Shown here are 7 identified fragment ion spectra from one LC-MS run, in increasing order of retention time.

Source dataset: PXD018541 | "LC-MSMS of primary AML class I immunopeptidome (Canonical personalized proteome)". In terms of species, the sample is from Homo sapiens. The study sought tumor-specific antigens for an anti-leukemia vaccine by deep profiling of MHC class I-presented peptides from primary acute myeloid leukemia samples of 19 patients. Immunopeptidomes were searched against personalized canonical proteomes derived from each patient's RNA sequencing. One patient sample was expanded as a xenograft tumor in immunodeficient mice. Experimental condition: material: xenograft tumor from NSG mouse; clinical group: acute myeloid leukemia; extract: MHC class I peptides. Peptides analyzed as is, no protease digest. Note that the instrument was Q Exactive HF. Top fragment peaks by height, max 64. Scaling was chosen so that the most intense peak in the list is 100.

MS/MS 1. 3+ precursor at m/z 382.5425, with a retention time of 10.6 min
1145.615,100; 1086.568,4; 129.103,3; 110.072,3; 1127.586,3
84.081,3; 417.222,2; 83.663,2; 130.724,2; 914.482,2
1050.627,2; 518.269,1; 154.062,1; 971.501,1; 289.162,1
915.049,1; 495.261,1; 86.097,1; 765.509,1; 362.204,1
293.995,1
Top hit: RRLESSGAGGR (0.90)
Modifications: none
Precursor error: -0.4 ppm
Protein match: Myeloid leukemia factor 2 (MLF2, Q15773)
Peak identities:
1145.615,100 (precursor); 1086.568,4 (?); 129.103,3 (?); 110.072,3 (?); 1127.586,3 (?)
84.081,3 (?); 417.222,2 (y5); 83.663,2 (?); 130.724,2 (?); 914.482,2 (b9)
1050.627,2 (?); 518.269,1 (?); 154.062,1 (?); 971.501,1 (b10); 289.162,1 (y3)
915.049,1 (?); 495.261,1 (y10++); 86.097,1 (immonium L/I); 765.509,1 (?); 362.204,1 (?)
293.995,1 (?)

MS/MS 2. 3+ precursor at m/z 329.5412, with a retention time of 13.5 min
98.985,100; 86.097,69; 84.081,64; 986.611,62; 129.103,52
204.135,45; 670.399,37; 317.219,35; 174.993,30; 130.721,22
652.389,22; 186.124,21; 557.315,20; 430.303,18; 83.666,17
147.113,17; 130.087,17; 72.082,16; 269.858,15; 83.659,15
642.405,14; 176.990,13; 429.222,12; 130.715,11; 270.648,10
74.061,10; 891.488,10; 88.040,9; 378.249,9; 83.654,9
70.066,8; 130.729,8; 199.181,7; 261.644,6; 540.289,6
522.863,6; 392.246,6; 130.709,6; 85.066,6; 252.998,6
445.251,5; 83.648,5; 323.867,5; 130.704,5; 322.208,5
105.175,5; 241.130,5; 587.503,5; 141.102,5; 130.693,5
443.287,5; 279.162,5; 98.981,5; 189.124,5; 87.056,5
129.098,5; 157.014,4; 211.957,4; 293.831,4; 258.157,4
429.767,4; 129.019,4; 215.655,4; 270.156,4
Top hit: TRNGKIIGK (0.99)
Modifications: none
Precursor error: -1.5 ppm
Protein match: SPRY domain-containing protein 3 (SPRYD3, Q8NCJ5)
Peak identities:
98.985,100 (?); 86.097,69 (immonium L/I); 84.081,64 (immonium K-NH3); 986.611,62 (precursor); 129.103,52 (y1-H2O)
204.135,45 (y2); 670.399,37 (b6); 317.219,35 (y3); 174.993,30 (?); 130.721,22 (?)
652.389,22 (b6-H2O); 186.124,21 (y2-H2O); 557.315,20 (b5); 430.303,18 (y4); 83.666,17 (?)
147.113,17 (y1); 130.087,17 (y1-NH3); 72.082,16 (?); 269.858,15 (?); 83.659,15 (?)
642.405,14 (a6); 176.990,13 (?); 429.222,12 (b4); 130.715,11 (?); 270.648,10 (b5-NH3++)
74.061,10 (y1++); 891.488,10 (?); 88.040,9 (?); 378.249,9 (?); 83.654,9 (?)
70.066,8 (?); 130.729,8 (?); 199.181,7 (?); 261.644,6 (?); 540.289,6 (b5-NH3)
522.863,6 (?); 392.246,6 (b7++); 130.709,6 (?); 85.066,6 (?); 252.998,6 (?)
445.251,5 (?); 83.648,5 (?); 323.867,5 (precursor-NH3+++); 130.704,5 (?); 322.208,5 (?)
105.175,5 (?); 241.130,5 (b2-NH3); 587.503,5 (?); 141.102,5 (?); 130.693,5 (?)
443.287,5 (y8++); 279.162,5 (b5++); 98.981,5 (?); 189.124,5 (?); 87.056,5 (immonium N)
129.098,5 (?); 157.014,4 (?); 211.957,4 (?); 293.831,4 (?); 258.157,4 (b2)
429.767,4 (?); 129.019,4 (?); 215.655,4 (y4++); 270.156,4 (b5-H2O++)

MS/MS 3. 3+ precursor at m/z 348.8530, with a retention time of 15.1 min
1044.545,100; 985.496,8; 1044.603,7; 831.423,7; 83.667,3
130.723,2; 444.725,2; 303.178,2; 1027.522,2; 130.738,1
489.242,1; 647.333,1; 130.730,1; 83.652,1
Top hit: WRGRADGAR (0.90)
Modifications: none
Precursor error: -0.1 ppm
Protein match: Tumor suppressor candidate gene 1 protein (TUSC1, Q2TAM9)
Peak identities:
1044.545,100 (precursor); 985.496,8 (?); 1044.603,7 (?); 831.423,7 (?); 83.667,3 (?)
130.723,2 (?); 444.725,2 (?); 303.178,2 (y3); 1027.522,2 (?); 130.738,1 (?)
489.242,1 (y5); 647.333,1 (?); 130.730,1 (?); 83.652,1 (?)

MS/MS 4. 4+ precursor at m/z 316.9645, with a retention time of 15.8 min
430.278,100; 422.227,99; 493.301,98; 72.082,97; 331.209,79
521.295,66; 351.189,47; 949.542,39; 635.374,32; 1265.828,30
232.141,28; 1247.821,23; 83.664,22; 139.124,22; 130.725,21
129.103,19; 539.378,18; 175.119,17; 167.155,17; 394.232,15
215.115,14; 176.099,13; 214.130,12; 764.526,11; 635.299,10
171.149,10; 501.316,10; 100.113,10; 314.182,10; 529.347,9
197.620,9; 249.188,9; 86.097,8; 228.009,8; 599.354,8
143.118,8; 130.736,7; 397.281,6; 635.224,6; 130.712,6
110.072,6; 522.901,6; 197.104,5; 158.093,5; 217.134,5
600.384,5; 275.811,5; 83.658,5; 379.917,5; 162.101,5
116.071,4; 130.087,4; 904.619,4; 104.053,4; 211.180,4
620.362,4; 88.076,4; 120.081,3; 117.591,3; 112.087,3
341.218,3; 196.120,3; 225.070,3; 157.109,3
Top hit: RRILPKPTRK (0.85)
Modifications: none
Precursor error: +2.9 ppm
Protein match: Small ribosomal subunit protein eS7 (RPS7, P62081)
Peak identities:
430.278,100 (?); 422.227,99 (?); 493.301,98 (?); 72.082,97 (?); 331.209,79 (?)
521.295,66 (?); 351.189,47 (?); 949.542,39 (?); 635.374,32 (?); 1265.828,30 (?)
232.141,28 (?); 1247.821,23 (?); 83.664,22 (?); 139.124,22 (?); 130.725,21 (?)
129.103,19 (y1-H2O); 539.378,18 (b4); 175.119,17 (?); 167.155,17 (?); 394.232,15 (?)
215.115,14 (?); 176.099,13 (?); 214.130,12 (?); 764.526,11 (b6); 635.299,10 (?)
171.149,10 (?); 501.316,10 (y4); 100.113,10 (?); 314.182,10 (?); 529.347,9 (?)
197.620,9 (?); 249.188,9 (?); 86.097,8 (immonium L/I); 228.009,8 (?); 599.354,8 (?)
143.118,8 (?); 130.736,7 (?); 397.281,6 (?); 635.224,6 (?); 130.712,6 (?)
110.072,6 (?); 522.901,6 (?); 197.104,5 (?); 158.093,5 (?); 217.134,5 (?)
600.384,5 (?); 275.811,5 (?); 83.658,5 (?); 379.917,5 (?); 162.101,5 (?)
116.071,4 (?); 130.087,4 (y1-NH3); 904.619,4 (?); 104.053,4 (?); 211.180,4 (?)
620.362,4 (?); 88.076,4 (?); 120.081,3 (?); 117.591,3 (?); 112.087,3 (immonium R-NH3)
341.218,3 (?); 196.120,3 (?); 225.070,3 (?); 157.109,3 (b2++)
Likely co-fragmented peptide: GRHAVVVGR, 3+, precursor 317.53. Ions: y1 175.119, b2 214.130, y2 232.141, y3 331.209, b3 351.189, b4 422.227, y4 430.278, b5 521.295, y5 529.347, y6 600.384, b6 620.362

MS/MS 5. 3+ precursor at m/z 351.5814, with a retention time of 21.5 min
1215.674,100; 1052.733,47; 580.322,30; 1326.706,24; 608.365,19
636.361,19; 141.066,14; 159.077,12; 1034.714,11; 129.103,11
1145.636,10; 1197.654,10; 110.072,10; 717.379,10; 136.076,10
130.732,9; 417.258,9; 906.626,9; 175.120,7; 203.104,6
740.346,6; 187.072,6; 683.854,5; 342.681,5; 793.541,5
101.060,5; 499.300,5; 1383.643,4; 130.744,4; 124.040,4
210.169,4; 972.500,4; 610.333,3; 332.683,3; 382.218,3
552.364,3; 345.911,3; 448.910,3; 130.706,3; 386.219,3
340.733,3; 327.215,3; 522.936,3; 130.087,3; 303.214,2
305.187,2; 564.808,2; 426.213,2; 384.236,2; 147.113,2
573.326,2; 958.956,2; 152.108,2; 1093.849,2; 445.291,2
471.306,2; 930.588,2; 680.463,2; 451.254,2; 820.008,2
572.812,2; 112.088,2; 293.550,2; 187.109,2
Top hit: ARVPKKILK (0.90)
Modifications: none
Precursor error: -0.6 ppm
Protein match: Retinal rod rhodopsin-sensitive cGMP 3',5'-cyclic phosphodiesterase subunit delta (PDE6D, O43924)
Peak identities:
1215.674,100 (?); 1052.733,47 (precursor); 580.322,30 (?); 1326.706,24 (?); 608.365,19 (?)
636.361,19 (?); 141.066,14 (?); 159.077,12 (?); 1034.714,11 (?); 129.103,11 (y1-H2O)
1145.636,10 (?); 1197.654,10 (?); 110.072,10 (?); 717.379,10 (?); 136.076,10 (?)
130.732,9 (?); 417.258,9 (?); 906.626,9 (b8); 175.120,7 (?); 203.104,6 (?)
740.346,6 (?); 187.072,6 (?); 683.854,5 (?); 342.681,5 (?); 793.541,5 (b7)
101.060,5 (?); 499.300,5 (?); 1383.643,4 (?); 130.744,4 (?); 124.040,4 (?)
210.169,4 (?); 972.500,4 (?); 610.333,3 (?); 332.683,3 (?); 382.218,3 (?)
552.364,3 (b5); 345.911,3 (precursor-NH3+++); 448.910,3 (?); 130.706,3 (?); 386.219,3 (?)
340.733,3 (b6++); 327.215,3 (b3); 522.936,3 (?); 130.087,3 (y1-NH3); 303.214,2 (?)
305.187,2 (?); 564.808,2 (?); 426.213,2 (?); 384.236,2 (?); 147.113,2 (y1)
573.326,2 (?); 958.956,2 (?); 152.108,2 (?); 1093.849,2 (?); 445.291,2 (?)
471.306,2 (?); 930.588,2 (?); 680.463,2 (b6); 451.254,2 (?); 820.008,2 (?)
572.812,2 (?); 112.088,2 (immonium R-NH3); 293.550,2 (?); 187.109,2 (?)

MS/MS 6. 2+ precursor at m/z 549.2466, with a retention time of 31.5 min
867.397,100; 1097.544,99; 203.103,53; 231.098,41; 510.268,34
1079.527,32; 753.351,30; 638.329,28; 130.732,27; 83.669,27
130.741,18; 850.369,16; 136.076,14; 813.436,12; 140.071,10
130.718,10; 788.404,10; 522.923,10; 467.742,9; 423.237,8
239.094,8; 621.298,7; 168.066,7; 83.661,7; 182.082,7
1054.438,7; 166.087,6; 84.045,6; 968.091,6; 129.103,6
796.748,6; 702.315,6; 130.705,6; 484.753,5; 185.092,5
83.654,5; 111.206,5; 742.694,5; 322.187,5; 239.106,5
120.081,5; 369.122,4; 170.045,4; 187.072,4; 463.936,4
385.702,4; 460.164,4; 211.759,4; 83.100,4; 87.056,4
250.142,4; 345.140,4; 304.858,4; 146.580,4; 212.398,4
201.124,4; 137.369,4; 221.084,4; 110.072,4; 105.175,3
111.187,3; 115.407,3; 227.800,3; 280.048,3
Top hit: TENDQSTRF (0.99)
Modifications: none
Precursor error: +0.1 ppm
Protein match: Kinesin-like protein KIF20B (KIF20B, Q96Q89)
Peak identities:
867.397,100 (y7); 1097.544,99 (?); 203.103,53 (a2); 231.098,41 (b2); 510.268,34 (y4)
1079.527,32 (?); 753.351,30 (y6); 638.329,28 (y5); 130.732,27 (?); 83.669,27 (?)
130.741,18 (?); 850.369,16 (y7-NH3); 136.076,14 (?); 813.436,12 (?); 140.071,10 (?)
130.718,10 (?); 788.404,10 (?); 522.923,10 (?); 467.742,9 (?); 423.237,8 (y3)
239.094,8 (?); 621.298,7 (y5-NH3); 168.066,7 (?); 83.661,7 (?); 182.082,7 (?)
1054.438,7 (?); 166.087,6 (y1); 84.045,6 (immonium E-H2O); 968.091,6 (?); 129.103,6 (?)
796.748,6 (?); 702.315,6 (?); 130.705,6 (?); 484.753,5 (?); 185.092,5 (?)
83.654,5 (?); 111.206,5 (?); 742.694,5 (?); 322.187,5 (y2); 239.106,5 (?)
120.081,5 (immonium F); 369.122,4 (?); 170.045,4 (?); 187.072,4 (?); 463.936,4 (?)
385.702,4 (?); 460.164,4 (b4); 211.759,4 (?); 83.100,4 (?); 87.056,4 (immonium N)
250.142,4 (?); 345.140,4 (b3); 304.858,4 (?); 146.580,4 (?); 212.398,4 (?)
201.124,4 (?); 137.369,4 (?); 221.084,4 (?); 110.072,4 (?); 105.175,3 (?)
111.187,3 (?); 115.407,3 (?); 227.800,3 (?); 280.048,3 (?)

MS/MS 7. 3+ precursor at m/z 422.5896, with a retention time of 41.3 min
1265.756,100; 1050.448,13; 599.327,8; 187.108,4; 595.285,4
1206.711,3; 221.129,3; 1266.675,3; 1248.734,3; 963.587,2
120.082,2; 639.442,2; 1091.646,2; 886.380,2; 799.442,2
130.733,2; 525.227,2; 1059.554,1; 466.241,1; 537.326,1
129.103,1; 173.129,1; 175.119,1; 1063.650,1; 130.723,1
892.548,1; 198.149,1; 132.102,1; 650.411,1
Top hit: RRLQLPGAAQR (0.90)
Modifications: none
Precursor error: -0.5 ppm
Protein match: Kelch repeat and BTB domain-containing protein 11 (KBTBD11, O94819)
Peak identities:
1265.756,100 (precursor); 1050.448,13 (?); 599.327,8 (y6); 187.108,4 (?); 595.285,4 (?)
1206.711,3 (?); 221.129,3 (?); 1266.675,3 (?); 1248.734,3 (?); 963.587,2 (b9)
120.082,2 (?); 639.442,2 (?); 1091.646,2 (b10); 886.380,2 (?); 799.442,2 (?)
130.733,2 (?); 525.227,2 (?); 1059.554,1 (?); 466.241,1 (?); 537.326,1 (b4-NH3)
129.103,1 (?); 173.129,1 (?); 175.119,1 (y1); 1063.650,1 (a10); 130.723,1 (?)
892.548,1 (b8); 198.149,1 (?); 132.102,1 (?); 650.411,1 (b5-NH3)